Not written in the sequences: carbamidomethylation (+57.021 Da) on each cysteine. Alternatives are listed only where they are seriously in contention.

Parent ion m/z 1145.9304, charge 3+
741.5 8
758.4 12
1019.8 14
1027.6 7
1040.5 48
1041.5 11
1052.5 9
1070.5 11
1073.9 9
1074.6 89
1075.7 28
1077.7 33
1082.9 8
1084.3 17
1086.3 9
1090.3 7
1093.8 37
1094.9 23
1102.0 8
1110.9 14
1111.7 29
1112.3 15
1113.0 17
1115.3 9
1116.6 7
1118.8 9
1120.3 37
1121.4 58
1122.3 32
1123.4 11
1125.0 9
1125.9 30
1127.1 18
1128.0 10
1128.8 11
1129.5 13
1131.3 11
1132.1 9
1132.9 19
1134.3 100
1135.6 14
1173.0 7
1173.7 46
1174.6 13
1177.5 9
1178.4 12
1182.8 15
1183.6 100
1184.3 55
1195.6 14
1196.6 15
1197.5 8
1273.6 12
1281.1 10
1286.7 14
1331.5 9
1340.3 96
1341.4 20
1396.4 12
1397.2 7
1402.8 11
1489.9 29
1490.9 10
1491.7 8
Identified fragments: 741.5 [y_6], 1052.5 [y_9 +VLV], 1183.6 [y_10 +M], 1121.4 [y_20²⁺], 758.4 [b_7], 1195.6 [b_11], 1177.5 [y_21²⁺ or b_11-H2O], 1396.4 [y_25²⁺ or b_26-H2O²⁺]
First choice: TQTKGEIPNLLPEGSVDEDTKMVLVNAVYFK [high, 90%]
Molecular formula: C153H247N37O50S
Theoretical neutral mass: 3434.7643 Da
Intensity explained: 16%
Neutral mass: 3434.769 Da
Residues the ladder does not order: T1-I7, P8-L11, P12-K21, V23-V25, N26-K31

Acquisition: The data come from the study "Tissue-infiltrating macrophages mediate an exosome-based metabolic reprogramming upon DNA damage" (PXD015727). This one is from Mus musculus. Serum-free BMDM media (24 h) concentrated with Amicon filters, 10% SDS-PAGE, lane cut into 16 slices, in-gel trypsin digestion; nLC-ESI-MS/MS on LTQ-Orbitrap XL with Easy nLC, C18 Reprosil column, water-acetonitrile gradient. Sample conditions: run type: fraction series; material: bone marrow-derived macrophage conditioned medium; medium: serum-free medium; time: 24 hours culture; extract: SDS-PAGE gel slices, in-gel trypsin digest. Digestion protease: trypsin. Fragments were measured at unit resolution, so match them within 0.5 m/z.